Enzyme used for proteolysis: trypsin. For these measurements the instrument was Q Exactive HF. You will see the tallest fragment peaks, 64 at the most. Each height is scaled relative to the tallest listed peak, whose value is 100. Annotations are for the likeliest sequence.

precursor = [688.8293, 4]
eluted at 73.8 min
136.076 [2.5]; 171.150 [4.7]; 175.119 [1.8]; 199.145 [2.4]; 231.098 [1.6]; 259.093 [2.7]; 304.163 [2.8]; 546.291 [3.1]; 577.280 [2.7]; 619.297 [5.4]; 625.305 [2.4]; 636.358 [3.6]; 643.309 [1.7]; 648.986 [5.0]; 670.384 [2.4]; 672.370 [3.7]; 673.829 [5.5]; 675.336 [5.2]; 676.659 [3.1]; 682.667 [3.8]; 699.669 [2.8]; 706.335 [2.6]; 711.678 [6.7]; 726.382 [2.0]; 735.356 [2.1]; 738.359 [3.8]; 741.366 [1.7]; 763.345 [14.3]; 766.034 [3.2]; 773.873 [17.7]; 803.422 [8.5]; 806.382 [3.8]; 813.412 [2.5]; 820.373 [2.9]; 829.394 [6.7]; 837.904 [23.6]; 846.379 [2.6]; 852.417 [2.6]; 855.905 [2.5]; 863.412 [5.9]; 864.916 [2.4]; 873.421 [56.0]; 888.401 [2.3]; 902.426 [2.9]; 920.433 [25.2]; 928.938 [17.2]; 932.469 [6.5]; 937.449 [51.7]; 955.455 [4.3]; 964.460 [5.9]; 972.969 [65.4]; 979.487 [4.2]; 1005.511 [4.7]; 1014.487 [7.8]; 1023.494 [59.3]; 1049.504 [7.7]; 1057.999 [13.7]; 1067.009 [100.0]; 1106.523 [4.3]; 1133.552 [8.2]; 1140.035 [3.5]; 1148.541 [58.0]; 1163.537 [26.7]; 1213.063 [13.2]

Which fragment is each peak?
175.119 y1, 304.163 y2, 546.291 y4, 675.336 y5, 803.422 y6, 932.469 y7, 673.829 y10(2+), 738.359 y11(2+), 773.873 y12(2+), 837.904 y13(2+), 873.421 y14(2+), 937.449 y15(2+), 625.305 y15(3+), 972.969 y16(2+), 648.986 y16(3+), 1023.494 y17(2+), 682.667 y17(3+), 1067.009 y18(2+), 711.678 y18(3+), 1148.541 y19(2+), 766.034 y19(3+), 1213.063 y20(2+), 199.145 b2, 829.394 y13-NH3(2+), 864.916 y14-NH3(2+), 928.938 y15-NH3(2+), 964.460 y16-NH3(2+), 1014.487 y17-H2O(2+), 1057.999 y18-H2O(2+), 1140.035 y19-NH3(2+), 171.150 a2, 231.098 internal EE-CO, 259.093 internal EE, 136.076 Y immonium

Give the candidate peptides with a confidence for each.
VVEEYSTAQAQAEREEEKELEER
Posterior probability: 99%

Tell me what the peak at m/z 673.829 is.
The annotation at m/z 673.829 is y10(2+), which stands for the last 10 residues (REEEKELEER), charge 2+.

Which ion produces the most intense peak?
mz=1067.009; ion=y18(2+); description=the last 18 residues (STAQAQAEREEEKELEER), charge 2+

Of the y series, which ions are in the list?
y1, y2, y4, y5, y6, y7, y10, y11, y12, y13, y14, y15, y16, y17, y18, y19 and y20.

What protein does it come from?
TAP42 family protein (TGVEG_218250, A0A125YRN1, Toxoplasma gondii), residues 469 to 491 (shared; other genes: 1).